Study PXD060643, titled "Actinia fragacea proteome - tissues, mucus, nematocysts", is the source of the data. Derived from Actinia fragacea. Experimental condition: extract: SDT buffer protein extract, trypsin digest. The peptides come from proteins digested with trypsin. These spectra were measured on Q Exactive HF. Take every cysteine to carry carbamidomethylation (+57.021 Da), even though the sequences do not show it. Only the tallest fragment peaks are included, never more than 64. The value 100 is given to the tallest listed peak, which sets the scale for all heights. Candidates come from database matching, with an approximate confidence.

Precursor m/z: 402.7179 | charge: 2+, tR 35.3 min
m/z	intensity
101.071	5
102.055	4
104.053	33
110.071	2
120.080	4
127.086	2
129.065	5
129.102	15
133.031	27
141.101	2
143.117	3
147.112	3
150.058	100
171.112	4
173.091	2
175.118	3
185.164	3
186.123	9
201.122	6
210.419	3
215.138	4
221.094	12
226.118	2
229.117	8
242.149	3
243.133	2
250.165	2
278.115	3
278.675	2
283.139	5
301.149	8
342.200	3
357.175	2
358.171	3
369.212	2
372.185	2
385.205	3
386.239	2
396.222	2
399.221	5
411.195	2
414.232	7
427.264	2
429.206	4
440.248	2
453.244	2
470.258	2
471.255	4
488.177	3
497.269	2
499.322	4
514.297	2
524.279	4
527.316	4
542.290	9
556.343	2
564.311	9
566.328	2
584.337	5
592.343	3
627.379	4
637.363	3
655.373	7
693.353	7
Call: GKDLLGAM
ID confidence: near certain, 99%
Molecular formula: C34H61N9O11S
Theoretical neutral mass: 803.4211 Da
Observed mass: 803.421 Da
Order taken from the database: G1-K2
Assigned peaks: y1 at 150.058; y2 at 221.094; y3 at 278.115; b2 at 186.123; b3 at 301.149; b4 at 414.232; b5 at 527.316; b6 at 584.337; b7 at 655.373; b3-H2O at 283.139; b4-H2O at 396.222; b6-H2O at 566.328; b7-H2O at 637.363; a4 at 386.239; a5 at 499.322; a6 at 556.343; a7 at 627.379; int GA-CO at 101.071; int GA at 129.065; int LG-CO at 143.117; int LG at 171.112; int DL-CO at 201.122; int DL at 229.117; int LGA at 242.149; int DLL at 342.200; int DLLG at 399.221; M immonium at 104.053